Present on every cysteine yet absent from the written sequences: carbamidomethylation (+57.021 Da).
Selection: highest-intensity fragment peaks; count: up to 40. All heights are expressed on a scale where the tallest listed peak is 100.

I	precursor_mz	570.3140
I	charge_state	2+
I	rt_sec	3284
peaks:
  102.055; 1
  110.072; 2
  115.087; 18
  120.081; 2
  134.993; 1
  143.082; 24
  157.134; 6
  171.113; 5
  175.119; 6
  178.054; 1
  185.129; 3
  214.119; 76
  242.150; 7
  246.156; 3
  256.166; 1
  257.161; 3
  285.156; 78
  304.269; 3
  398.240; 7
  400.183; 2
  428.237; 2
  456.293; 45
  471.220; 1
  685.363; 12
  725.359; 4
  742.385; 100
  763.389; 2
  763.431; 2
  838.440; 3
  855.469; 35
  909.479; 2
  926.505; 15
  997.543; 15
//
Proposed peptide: (+43.01)-VAALGNDPLAR [firm]
Formula: C48H82N16O16 | Monoisotopic mass: 1138.6095 Da | Precursor error: +3.5 ppm | Intensity explained: 97% | Protein: Atrophin-1 (ATN1, P54259) | Organism: Homo sapiens | Precursor neutral mass: 1138.613 Da | Order taken from the database: N6-D7, P8-L9
Marked peaks:
a1+: 115.087
b1+: 143.082
int. AL-CO: 157.134
int. LG: 171.113
y1+: 175.119
int. AL: 185.129
b2+: 214.119
int. ALG: 242.150
y2+: 246.156
int. AAL: 256.166
a3+: 257.161
b3+: 285.156
b4+: 398.240
int. LGND: 400.183
y8++: 428.237
y4+: 456.293
y6+: 685.363
y7-NH3+: 725.359
y7+: 742.385
y8-NH3+: 838.440
y8+: 855.469
y9-NH3+: 909.479
y9+: 926.505
y10+: 997.543

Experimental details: The sample originates from Homo sapiens. Conditions of this sample: strain: U2OS; material: cells; extract: SUMO-modified peptides enriched; method: Q Exactive HF, fractionated; fraction: fraction 3. Protein cleavage by trypsin. The experiment used HCD for fragmentation.